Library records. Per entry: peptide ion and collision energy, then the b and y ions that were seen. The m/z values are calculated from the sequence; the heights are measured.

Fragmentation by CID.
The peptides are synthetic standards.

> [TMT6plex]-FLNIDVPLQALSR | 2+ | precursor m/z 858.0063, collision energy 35
(377.239, 170) = b1
(446.272, 20) = y4
(490.323, 130) = b2
(574.331, 20) = y5
(604.366, 250) = b3
(687.415, 10) = y6
(717.450, 130) = b4
(784.468, 340) = y7
(832.477, 879) = b5
(883.536, 999) = y8
(931.545, 420) = b6
(998.563, 280) = y9
(1028.598, 10) = b7
(1111.647, 130) = y10
(1141.682, 40) = b8
(1225.690, 240) = y11
(1269.740, 30) = b9
(1338.774, 190) = y12
(1340.778, 40) = b10
(1453.862, 20) = b11
(1540.894, 30) = b12

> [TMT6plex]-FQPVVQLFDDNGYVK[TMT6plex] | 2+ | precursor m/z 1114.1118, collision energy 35
(376.276, 270) = y1
(377.239, 150) = b1
(475.344, 120) = y2
(505.297, 480) = b2
(593.801, 20) = y8(2+)
(602.350, 70) = b3
(638.407, 50) = y3
(650.343, 20) = y9(2+)
(695.429, 310) = y4
(701.418, 310) = b4
(714.372, 10) = y10(2+)
(763.906, 20) = y11(2+)
(800.487, 410) = b5
(809.472, 999) = y5
(813.440, 20) = y12(2+)
(861.967, 20) = y13(2+)
(924.499, 999) = y6
(925.996, 430) = y14(2+)
(928.545, 380) = b6
(1039.526, 390) = y7
(1041.629, 410) = b7
(1186.594, 250) = y8
(1188.698, 280) = b8
(1299.678, 180) = y9
(1303.725, 799) = b9
(1418.752, 659) = b10
(1427.737, 110) = y10
(1526.805, 130) = y11
(1532.795, 70) = b11
(1589.816, 30) = b12
(1625.874, 30) = y12
(1722.926, 310) = y13
(1752.879, 50) = b13
(1850.985, 30) = y14
(1851.948, 110) = b14

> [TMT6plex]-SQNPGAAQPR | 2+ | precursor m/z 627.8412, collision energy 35
(272.172, 266) = y2
(317.202, 177) = b1
(348.693, 51) = y7(2+)
(400.230, 101) = y3
(405.714, 13) = y8(2+)
(445.261, 266) = b2
(469.744, 25) = y9(2+)
(471.267, 126) = y4
(542.305, 101) = y5
(559.304, 923) = b3
(599.326, 291) = y6
(656.357, 63) = b4
(696.379, 999) = y7
(713.378, 152) = b5
(784.415, 316) = b6
(810.422, 430) = y8
(855.452, 354) = b7
(938.480, 228) = y9
(983.511, 721) = b8
(1080.564, 139) = b9

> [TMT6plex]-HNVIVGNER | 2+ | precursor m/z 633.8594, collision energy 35
(304.162, 30) = y2
(347.216, 70) = b4(2+)
(367.229, 360) = b1
(396.750, 40) = b5(2+)
(418.204, 20) = y3
(425.261, 50) = b6(2+)
(475.226, 290) = y4
(481.272, 370) = b2
(482.282, 110) = b7(2+)
(546.804, 70) = b8(2+)
(574.294, 310) = y5
(580.340, 639) = b3
(687.378, 500) = y6
(693.424, 659) = b4
(786.447, 350) = y7
(792.493, 629) = b5
(849.514, 120) = b6
(900.490, 999) = y8
(963.557, 140) = b7
(1092.600, 390) = b8

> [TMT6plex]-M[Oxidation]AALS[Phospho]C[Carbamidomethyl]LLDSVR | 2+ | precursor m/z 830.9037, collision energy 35
(274.187, 10) = y2
(361.219, 270) = y3
(377.206, 90) = b1
(431.726, 30) = y7(2+)
(448.243, 40) = b2
(476.246, 60) = y4
(515.225, 20) = y8(2+)
(519.280, 50) = b3
(571.767, 40) = y9(2+)
(589.330, 70) = y5
(607.286, 10) = y10(2+)
(632.364, 90) = b4
(642.805, 100) = y11(2+)
(702.414, 130) = y6
(799.362, 999) = b5
(862.445, 200) = y7
(959.393, 20) = b6
(1029.443, 70) = y8
(1072.477, 50) = b7
(1142.528, 20) = y9
(1185.561, 50) = b8
(1213.565, 40) = y10
(1284.602, 80) = y11
(1300.588, 160) = b9
(1387.620, 10) = b10
(1486.688, 70) = b11

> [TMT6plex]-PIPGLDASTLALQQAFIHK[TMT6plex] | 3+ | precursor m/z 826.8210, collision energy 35
(257.171, 61) = y2(2+)
(313.713, 76) = y3(2+)
(327.223, 45) = b1
(376.276, 681) = y1
(387.247, 61) = y4(2+)
(422.766, 76) = y5(2+)
(440.307, 697) = b2
(486.795, 45) = y6(2+)
(513.335, 999) = y2
(537.360, 15) = b3
(550.824, 45) = y7(2+)
(594.381, 61) = b4
(607.366, 151) = y8(2+)
(626.419, 469) = y3
(642.885, 91) = y9(2+)
(699.427, 76) = y10(2+)
(707.465, 136) = b5
(749.951, 76) = y11(2+)
(773.487, 681) = y4
(793.467, 76) = y12(2+)
(828.985, 15) = y13(2+)
(844.524, 575) = y5
(886.499, 76) = y14(2+)
(893.529, 182) = b7
(943.041, 45) = y15(2+)
(971.552, 45) = y16(2+)
(972.583, 273) = y6
(980.561, 106) = b8
(1020.078, 726) = y17(2+)
(1052.094, 212) = b18(2+)
(1076.620, 61) = y18(2+)
(1081.609, 167) = b9
(1100.641, 273) = y7
(1194.693, 212) = b10
(1213.725, 121) = y8
(1265.730, 318) = b11
(1284.763, 91) = y9
(1378.814, 242) = b12
(1397.847, 30) = y10
(1498.894, 45) = y11
(1506.873, 106) = b13
(1634.932, 30) = b14
(1705.969, 15) = b15
(1966.121, 15) = b17

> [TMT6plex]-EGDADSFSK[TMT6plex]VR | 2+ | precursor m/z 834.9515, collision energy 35
(359.213, 90) = b1
(416.234, 50) = b2
(433.276, 30) = y5(2+)
(476.793, 180) = y6(2+)
(531.261, 729) = b3
(534.306, 20) = y7(2+)
(569.825, 310) = y8(2+)
(602.298, 50) = b4
(627.338, 10) = y9(2+)
(631.445, 30) = y3
(655.849, 140) = y10(2+)
(698.361, 80) = b9(2+)
(717.325, 899) = b5
(718.477, 260) = y4
(747.896, 170) = b10(2+)
(804.357, 470) = b6
(865.546, 50) = y5
(951.426, 70) = b7
(952.578, 999) = y6
(1038.458, 20) = b8
(1067.605, 70) = y7
(1138.642, 619) = y8
(1253.669, 20) = y9
(1310.690, 120) = y10
(1395.716, 30) = b9
(1494.784, 90) = b10

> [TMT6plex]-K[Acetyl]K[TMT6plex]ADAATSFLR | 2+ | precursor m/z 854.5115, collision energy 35
(400.276, 70) = b1
(435.271, 20) = y3
(522.303, 30) = y4
(543.340, 70) = b6(2+)
(593.863, 20) = b7(2+)
(623.351, 50) = y5
(637.379, 30) = b8(2+)
(694.388, 60) = y6
(710.914, 170) = b9(2+)
(757.534, 120) = b2
(765.425, 999) = y7
(767.456, 649) = b10(2+)
(828.571, 60) = b3
(880.452, 40) = y8
(943.598, 949) = b4
(951.489, 60) = y9
(1014.635, 40) = b5
(1085.672, 30) = b6
(1186.720, 20) = b7
(1273.752, 10) = b8
(1308.747, 40) = y10
(1533.904, 60) = b10

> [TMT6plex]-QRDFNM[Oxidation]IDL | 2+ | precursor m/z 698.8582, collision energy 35
(445.738, 48) = b5(2+)
(519.255, 190) = b6(2+)
(575.797, 143) = b7(2+)
(629.357, 285) = b3
(633.311, 999) = b8(2+)
(768.360, 48) = y6

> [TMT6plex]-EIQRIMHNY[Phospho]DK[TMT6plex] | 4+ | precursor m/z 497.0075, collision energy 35
(329.150, 40) = y5(3+)
(359.213, 60) = b1
(372.830, 10) = y6(3+)
(376.276, 320) = y1
(378.732, 100) = b4(2+)
(379.885, 60) = b7(3+)
(417.899, 350) = b8(3+)
(424.691, 270) = y4(2+)
(435.274, 40) = b5(2+)
(462.558, 20) = y8(3+)
(472.297, 300) = b2
(491.303, 120) = y2
(498.909, 20) = b9(3+)
(500.794, 80) = b6(2+)
(505.244, 40) = y9(3+)
(537.251, 400) = b10(3+)
(542.939, 90) = y10(3+)
(558.741, 30) = y6(2+)
(569.324, 999) = b7(2+)
(600.355, 20) = b3
(615.283, 40) = y7(2+)
(626.345, 80) = b8(2+)
(734.332, 110) = y3
(805.373, 30) = b10(2+)
(813.905, 10) = y10(2+)
(848.375, 20) = y4
(1000.581, 10) = b6